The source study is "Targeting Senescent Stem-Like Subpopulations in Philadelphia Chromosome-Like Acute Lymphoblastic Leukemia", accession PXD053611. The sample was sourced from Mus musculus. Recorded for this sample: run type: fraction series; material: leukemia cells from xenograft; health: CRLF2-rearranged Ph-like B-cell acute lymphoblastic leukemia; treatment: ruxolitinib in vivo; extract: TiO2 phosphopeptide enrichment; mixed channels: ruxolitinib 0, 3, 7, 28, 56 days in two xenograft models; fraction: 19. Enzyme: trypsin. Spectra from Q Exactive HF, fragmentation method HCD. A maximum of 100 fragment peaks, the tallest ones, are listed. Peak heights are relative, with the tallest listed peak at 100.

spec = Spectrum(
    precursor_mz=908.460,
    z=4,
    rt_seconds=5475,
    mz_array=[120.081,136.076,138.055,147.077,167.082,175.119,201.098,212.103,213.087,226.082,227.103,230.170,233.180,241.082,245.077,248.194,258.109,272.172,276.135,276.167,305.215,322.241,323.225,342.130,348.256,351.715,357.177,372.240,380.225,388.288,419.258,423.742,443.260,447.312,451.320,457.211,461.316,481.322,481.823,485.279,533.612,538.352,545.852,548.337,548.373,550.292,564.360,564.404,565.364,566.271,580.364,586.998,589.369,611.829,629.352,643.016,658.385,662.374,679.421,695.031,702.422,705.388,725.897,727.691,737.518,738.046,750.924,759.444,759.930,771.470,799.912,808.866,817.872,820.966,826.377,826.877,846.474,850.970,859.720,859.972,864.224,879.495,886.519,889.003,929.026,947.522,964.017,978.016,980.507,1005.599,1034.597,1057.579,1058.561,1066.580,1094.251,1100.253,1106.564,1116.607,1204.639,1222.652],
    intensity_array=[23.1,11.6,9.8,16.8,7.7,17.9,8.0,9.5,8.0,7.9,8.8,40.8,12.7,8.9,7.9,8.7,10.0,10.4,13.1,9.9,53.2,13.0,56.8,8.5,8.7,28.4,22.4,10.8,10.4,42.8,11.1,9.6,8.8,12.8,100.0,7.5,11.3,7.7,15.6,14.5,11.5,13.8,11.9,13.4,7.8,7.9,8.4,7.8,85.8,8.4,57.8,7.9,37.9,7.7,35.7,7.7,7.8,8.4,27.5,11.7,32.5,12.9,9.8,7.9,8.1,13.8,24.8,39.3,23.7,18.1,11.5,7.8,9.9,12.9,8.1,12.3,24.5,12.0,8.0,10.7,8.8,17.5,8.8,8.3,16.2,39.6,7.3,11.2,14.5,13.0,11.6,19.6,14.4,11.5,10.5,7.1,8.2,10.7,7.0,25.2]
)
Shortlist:
  (+304.21)-K(+304.21)RS(+79.97)QS(+79.97)PEDLSGVQEVFQTSGHNK(+304.21) (0.90)
  (+304.21)-K(+304.21)RS(+79.97)QSPEDLS(+79.97)GVQEVFQTSGHNK(+304.21) (0.10)
The peaks do not settle the modification site.
Mods: a TMTpro tag on the N-terminus, a TMTpro tag on K1, phosphorylation on S3, phosphorylation on S5 and a TMTpro tag on K23 | Elemental formula: C131[13C]21H249N37[15N]6O54P2 | Calculated monoisotopic mass: 3629.8062 Da | Neutral mass: 3629.811 Da | Residues whose order the peaks leave open: S3-D8, L9-Q13, E14-V15, F16-Q17
Labelled peaks (best match):
* 451.320 = y1
* 565.364 = y2
* 305.215 = whole tag
* 947.522 = y6
* 759.444 = y4
* 629.352 = b5-H3PO4(2+)
* 702.422 = y3
* 351.715 = y3(2+)
* 1222.652 = y8
* 846.474 = y5
* 120.081 = Imm-F
* 357.177 = internal VQE
* 1057.579 = y7-H2O
* 481.823 = b3-H3PO4(2+)
* 1058.561 = y7-NH3
* 548.337 = y2-NH3
* 447.312 = b2(2+)
* 545.852 = b4-H3PO4(2+)
* 799.912 = b8-H3PO4(2+)
* 978.016 = b12-H3PO4(2+)
* 380.225 = y4(2+)
* 423.742 = y5(2+)
* 342.130 = internal PED
* 566.271 = b8(3+)
* 1106.564 = b14-H3PO4(2+)
* 737.518 = b1
* 727.691 = b13(3+)
* 611.829 = y8(2+)
* 1204.639 = y8-H2O